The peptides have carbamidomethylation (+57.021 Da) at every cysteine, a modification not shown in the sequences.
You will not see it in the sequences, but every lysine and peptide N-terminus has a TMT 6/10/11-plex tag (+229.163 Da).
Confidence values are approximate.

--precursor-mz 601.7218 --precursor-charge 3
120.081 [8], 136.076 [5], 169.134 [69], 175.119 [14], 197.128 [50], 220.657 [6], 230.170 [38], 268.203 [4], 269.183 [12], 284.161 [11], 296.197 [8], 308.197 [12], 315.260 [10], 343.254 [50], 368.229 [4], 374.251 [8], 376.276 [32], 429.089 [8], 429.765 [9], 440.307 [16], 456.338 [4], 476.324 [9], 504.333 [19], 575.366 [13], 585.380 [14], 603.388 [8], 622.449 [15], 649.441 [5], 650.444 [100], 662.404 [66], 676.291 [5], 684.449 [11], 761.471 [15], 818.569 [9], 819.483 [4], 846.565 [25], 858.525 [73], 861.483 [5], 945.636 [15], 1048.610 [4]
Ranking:
1. LPPIPVVPVSAQK | 99%
Mods: only the fixed ones | Chemical formula: C80[13C]8H149N17[15N]2O20 | Explained intensity: 83% | Bond coverage: 10 of 12 | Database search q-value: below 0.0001 | Protein match: Mitochondrial import receptor subunit TOM34 (Tomm34, Q3KRD5) | Protein's organism: Rattus norvegicus | Precursor neutral mass: 1802.144 Da
Marked peaks: 376.276 is y1, 504.333 is y2, 575.366 is y3, 662.404 is y4, 761.471 is y5, 858.525 is y6, 429.765 is y6^2+, 343.254 is b1, 440.307 is b2, 650.444 is b4, 846.565 is b6, 945.636 is b7, 315.260 is a1, 622.449 is a4, 818.569 is a6, 169.134 is int(PV-CO), 197.128 is int(PV), 284.161 is int(PVS), 296.197 is int(PVV), 308.197 is int(PPI), 603.388 is int(PPIPVV), 230.170 is tag ion

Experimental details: The biological source of the sample is Rattus norvegicus. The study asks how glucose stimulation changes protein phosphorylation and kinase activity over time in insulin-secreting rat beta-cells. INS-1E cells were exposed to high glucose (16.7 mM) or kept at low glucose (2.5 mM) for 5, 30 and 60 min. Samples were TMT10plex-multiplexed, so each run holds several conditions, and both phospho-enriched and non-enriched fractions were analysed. Recorded for this sample: strain: INS-1E; material: cell lysate; medium: Krebs-Ringer bicarbonate HEPES buffer; multiplexed conditions: high glucose 16.7 mM and low glucose 2.5 mM at 5, 30 and 60 min. Proteins were digested with trypsin. MS instrument: LTQ Orbitrap Elite.